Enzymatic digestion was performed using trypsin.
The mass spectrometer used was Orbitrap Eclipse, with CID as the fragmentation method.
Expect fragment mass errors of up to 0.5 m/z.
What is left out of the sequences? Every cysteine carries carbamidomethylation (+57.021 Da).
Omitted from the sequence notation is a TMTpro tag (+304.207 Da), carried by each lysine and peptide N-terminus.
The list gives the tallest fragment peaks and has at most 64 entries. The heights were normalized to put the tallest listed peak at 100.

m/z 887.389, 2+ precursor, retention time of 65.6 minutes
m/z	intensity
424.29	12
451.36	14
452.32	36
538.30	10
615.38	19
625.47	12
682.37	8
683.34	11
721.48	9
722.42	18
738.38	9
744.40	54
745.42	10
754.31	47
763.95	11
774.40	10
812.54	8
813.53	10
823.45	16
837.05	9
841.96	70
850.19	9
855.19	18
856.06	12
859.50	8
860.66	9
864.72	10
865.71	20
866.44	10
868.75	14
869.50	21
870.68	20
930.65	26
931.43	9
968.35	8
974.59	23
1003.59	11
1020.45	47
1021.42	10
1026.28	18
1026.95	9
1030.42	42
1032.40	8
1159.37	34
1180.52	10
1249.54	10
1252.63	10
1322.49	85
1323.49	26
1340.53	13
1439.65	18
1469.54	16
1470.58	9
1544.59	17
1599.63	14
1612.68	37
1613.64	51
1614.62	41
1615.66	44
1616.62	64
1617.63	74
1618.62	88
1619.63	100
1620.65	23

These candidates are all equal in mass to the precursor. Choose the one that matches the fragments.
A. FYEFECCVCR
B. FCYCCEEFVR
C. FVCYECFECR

Candidate A: FYEFECCVCR.

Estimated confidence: 99%
Assigned peaks:
1322.49,y9
744.40,b3
1020.45,b5
754.31,y5
1030.42,y7
452.32,b1
1159.37,y8
1323.49,y9 13C
615.38,b2
1439.65,b8
1599.63,b9
1340.53,b7
424.29,a1
745.42,b3 13C
1021.42,b5 13C
1180.52,b6